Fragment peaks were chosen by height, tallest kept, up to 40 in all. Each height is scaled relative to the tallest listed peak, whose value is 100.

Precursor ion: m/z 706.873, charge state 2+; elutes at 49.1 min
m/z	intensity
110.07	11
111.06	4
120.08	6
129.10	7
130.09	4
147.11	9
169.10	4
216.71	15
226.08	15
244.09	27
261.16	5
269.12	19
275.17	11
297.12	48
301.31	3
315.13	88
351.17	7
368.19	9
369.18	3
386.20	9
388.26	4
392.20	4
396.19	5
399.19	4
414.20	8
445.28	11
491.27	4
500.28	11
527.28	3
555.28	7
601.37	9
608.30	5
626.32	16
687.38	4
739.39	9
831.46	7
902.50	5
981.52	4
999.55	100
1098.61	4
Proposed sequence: ENAVPATEGVAINK, confident, 99%
Elemental formula: C60H101N17O22; Monoisotopic mass: 1411.7307 Da; Backbone bonds with an ion: 9 of 13; Protein: TSC22 domain family protein 1 (Tsc22d1, P62500); Protein positions: 438-451; Protein's organism: Mus musculus; Neutral mass: 1411.731 Da; Residues whose order the peaks leave open: E1-N2, T7-E8, G9-V10, A11-I12
Marked peaks: 129.10 y1-H2O; 130.09 y1-NH3; 147.11 y1; 169.10 int. PA; 226.08 b2-H2O; 244.09 b2; 261.16 y2; 297.12 b3-H2O; 315.13 b3; 386.20 a4; 396.19 b4-H2O; 399.19 int. PATE; 414.20 b4; 445.28 y4; 491.27 y10-H2O(2+); 500.28 y10(2+); 555.28 int. PATEGV; 601.37 y6; 831.46 y8; 902.50 y9; 999.55 y10; 1098.61 y11

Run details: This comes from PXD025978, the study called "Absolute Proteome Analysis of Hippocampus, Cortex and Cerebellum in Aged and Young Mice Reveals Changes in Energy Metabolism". Sample source (organism): Mus musculus. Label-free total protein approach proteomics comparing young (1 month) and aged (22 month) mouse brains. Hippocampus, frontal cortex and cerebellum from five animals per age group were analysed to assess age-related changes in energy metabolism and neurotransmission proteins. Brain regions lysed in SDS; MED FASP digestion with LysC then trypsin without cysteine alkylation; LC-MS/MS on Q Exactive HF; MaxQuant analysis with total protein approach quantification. Experimental condition: strain: C57BL/10J; extract: SDS lysate, MED FASP LysC and trypsin digest. Peptides were generated by digestion with trypsin. Instrument: Q Exactive HF, HCD.